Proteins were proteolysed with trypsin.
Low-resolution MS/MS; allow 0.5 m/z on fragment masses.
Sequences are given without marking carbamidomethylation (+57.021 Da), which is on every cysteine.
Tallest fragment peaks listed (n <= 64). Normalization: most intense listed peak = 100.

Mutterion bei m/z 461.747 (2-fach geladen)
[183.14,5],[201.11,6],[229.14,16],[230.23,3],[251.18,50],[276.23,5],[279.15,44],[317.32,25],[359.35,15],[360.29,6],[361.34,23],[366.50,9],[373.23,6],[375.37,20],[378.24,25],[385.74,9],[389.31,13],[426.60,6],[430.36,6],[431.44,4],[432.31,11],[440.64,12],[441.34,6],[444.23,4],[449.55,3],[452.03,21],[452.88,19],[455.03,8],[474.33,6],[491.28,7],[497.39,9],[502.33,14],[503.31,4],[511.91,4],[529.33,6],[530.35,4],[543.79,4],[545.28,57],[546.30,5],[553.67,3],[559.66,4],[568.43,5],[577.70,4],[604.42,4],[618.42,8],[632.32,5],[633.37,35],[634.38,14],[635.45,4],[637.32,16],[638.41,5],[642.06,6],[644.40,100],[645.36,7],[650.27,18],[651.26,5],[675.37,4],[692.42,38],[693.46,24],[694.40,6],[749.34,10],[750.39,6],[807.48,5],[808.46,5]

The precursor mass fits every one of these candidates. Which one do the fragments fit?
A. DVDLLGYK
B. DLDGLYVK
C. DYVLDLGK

Candidate C. The matched b and y ions number 1 for A, 3 for B and 8 for C.

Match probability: 0.99
Annotation:
251.18 a2
279.15 b2
317.32 y3
378.24 b3
432.31 y4
491.28 b4
545.28 y5
546.30 y5 13C
644.40 y6
645.36 y6 13C
807.48 y7